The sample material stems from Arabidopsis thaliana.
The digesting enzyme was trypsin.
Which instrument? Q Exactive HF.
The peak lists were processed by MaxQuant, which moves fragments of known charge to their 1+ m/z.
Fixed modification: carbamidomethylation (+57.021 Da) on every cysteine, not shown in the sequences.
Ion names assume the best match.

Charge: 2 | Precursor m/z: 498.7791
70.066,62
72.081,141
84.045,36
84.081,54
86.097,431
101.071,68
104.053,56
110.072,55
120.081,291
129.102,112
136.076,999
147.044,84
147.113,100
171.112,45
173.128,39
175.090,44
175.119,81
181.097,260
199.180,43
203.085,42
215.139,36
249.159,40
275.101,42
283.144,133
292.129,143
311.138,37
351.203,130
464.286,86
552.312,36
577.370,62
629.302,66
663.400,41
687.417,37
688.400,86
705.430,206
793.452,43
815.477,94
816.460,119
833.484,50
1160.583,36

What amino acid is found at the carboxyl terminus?
Lysine, K.

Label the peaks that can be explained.
- 84.045: Imm-Q-NH3
- 84.081: Imm-K-NH3
- 86.097: Imm-L/I
- 101.071: Imm-Q
- 120.081: Imm-F
- 129.102: y1-H2O
- 136.076: Imm-Y
- 147.113: y1
- 171.112: int. LG
- 275.101: b2-NH3
- 292.129: b2
- 351.203: y3
- 464.286: y4
- 577.370: y5
- 688.400: y6-NH3
- 705.430: y6
- 816.460: y7-NH3
- 833.484: y7

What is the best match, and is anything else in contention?
YQQLLGFK (prob. 0.99)

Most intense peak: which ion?
m/z 136.076, ion Imm-Y, the immonium ion of tyrosine.

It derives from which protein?
Auxin transport protein BIG (BIG, Q9SRU2), residues 3554 to 3561; the same sequence is also encoded elsewhere (other genes: 4).

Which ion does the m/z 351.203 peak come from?
For m/z 351.203, the assignment is y3: the last 3 residues (GFK), charge 1+.

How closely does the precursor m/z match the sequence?
Calculation gives m/z 498.7793, hence an error of -0.4 ppm.